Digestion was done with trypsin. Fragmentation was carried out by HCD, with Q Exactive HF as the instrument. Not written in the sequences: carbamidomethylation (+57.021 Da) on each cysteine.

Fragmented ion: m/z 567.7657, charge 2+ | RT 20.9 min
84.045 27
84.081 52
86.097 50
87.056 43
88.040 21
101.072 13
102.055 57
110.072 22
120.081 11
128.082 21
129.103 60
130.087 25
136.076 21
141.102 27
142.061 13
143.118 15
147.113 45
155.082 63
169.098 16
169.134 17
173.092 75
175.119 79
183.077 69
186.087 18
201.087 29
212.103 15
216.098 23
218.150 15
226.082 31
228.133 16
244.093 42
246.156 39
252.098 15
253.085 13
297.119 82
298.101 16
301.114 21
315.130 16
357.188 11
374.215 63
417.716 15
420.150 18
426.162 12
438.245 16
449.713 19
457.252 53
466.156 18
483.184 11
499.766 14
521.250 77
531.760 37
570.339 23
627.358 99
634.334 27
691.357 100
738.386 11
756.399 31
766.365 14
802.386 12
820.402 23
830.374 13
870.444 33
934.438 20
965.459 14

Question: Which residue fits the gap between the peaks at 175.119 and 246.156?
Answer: The two peaks differ by 71.037; this matches alanine (A), residue mass 71.037.

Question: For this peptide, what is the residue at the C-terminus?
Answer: Arginine, R.

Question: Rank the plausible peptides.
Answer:
- EANEGLM(+15.99)QAR (99%)

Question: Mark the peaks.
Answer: Imm-E-H2O 84.045 | Imm-L/I 86.097 | Imm-N 87.056 | Imm-Q 101.072 | a1 102.055 | a2 173.092 | y1 175.119 | b2-H2O 183.077 | AN internal 186.087 | b2 201.087 | NE-CO internal 216.098 | NE-H2O internal 226.082 | NE internal 244.093 | y2 246.156 | b3-H2O 297.119 | b3-NH3 298.101 | NEG internal 301.114 | b3 315.130 | y3-NH3 357.188 | y3 374.215 | b4-H2O 426.162 | y4-CH4SO 457.252 | b5-H2O 483.184 | y4 521.250 | y5-CH4SO 570.339 | y6-CH4SO 627.358 | y5 634.334 | y6 691.357 | y7-CH4SO 756.399 | y7-H2O 802.386 | y7 820.402 | y8-CH4SO 870.444 | y8 934.438